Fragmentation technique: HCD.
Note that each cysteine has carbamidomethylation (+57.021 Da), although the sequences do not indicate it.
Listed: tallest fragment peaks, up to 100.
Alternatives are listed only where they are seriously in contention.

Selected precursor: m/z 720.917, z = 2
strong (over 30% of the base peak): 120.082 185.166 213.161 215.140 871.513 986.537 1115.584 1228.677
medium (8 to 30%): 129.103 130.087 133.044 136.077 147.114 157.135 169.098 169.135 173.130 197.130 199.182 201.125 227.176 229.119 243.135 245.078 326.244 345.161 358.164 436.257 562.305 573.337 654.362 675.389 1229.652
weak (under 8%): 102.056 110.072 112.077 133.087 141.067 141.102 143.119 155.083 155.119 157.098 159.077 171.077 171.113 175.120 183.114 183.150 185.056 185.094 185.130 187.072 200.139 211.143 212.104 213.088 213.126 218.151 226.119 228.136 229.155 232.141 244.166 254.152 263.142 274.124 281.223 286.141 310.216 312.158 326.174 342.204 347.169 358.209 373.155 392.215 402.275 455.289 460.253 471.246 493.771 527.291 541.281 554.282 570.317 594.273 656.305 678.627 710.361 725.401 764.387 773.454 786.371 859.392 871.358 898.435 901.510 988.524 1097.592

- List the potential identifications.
  VLLEDPVLCALAK (prob. 99%)

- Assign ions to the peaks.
  y1	147.114
y2	218.151
y4	402.275
y5	562.305
y6	675.389
y8	871.513
y8²⁺	436.257
y9	986.537
y9²⁺	493.771
y10	1115.584
y11	1228.677
b2	213.161
b3	326.244
b4	455.289
b5	570.317
y1-H2O	129.103
y1-NH3	130.087
y2-H2O	200.139
y2-NH3	201.125
a2	185.166
internal AL-CO	157.135
internal PV-CO	169.135
internal DP-CO	185.094
internal AL	185.130
internal PV	197.130
internal LL-CO	199.182
internal DP	213.088
internal LE-CO	215.140
internal LL	227.176
internal LE	243.135
internal ED	245.078
internal LC	274.124
internal PVL	310.216
internal DPV	312.158
internal LCA	345.161
internal LED	358.164
internal LLED	471.246
internal PVLCA	541.281
immonium E	102.056
immonium C(cam)	133.044

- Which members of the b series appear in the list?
  b2, b3, b4 and b5.